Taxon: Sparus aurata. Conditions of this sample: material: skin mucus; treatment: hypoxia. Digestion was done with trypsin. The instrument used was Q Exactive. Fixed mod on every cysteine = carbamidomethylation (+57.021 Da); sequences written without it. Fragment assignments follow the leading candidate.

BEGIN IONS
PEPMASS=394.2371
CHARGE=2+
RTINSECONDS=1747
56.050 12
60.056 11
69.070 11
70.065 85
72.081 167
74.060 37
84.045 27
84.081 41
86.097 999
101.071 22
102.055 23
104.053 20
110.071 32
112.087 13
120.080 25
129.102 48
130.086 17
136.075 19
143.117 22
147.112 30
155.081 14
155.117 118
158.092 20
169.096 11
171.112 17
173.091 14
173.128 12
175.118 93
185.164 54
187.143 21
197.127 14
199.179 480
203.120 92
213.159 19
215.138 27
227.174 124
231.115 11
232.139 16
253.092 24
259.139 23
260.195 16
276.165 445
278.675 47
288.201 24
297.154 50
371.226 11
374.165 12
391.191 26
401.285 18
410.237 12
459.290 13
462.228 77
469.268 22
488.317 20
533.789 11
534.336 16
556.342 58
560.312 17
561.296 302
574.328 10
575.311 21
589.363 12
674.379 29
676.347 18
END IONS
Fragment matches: y1 +R 175.118; y2 +T 276.165; y3 +D 391.191; y4 +A 462.228; y5 +V 561.296; y6 +I 674.379; b2 +LI 227.174; y1-NH3 158.092; y2-NH3 259.139; y3-NH3 374.165; a2 199.179; internal-VA-CO 143.117; internal-VA 171.112; internal-IV-CO 185.164; internal-IV 213.159; immonium V 72.081; immonium T 74.060; immonium L/I 86.097; immonium R-NH3 112.087
Proposed sequence: LIVADTR (99%)
Bonds covered: 6 of 6; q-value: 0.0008; Order taken from the database: none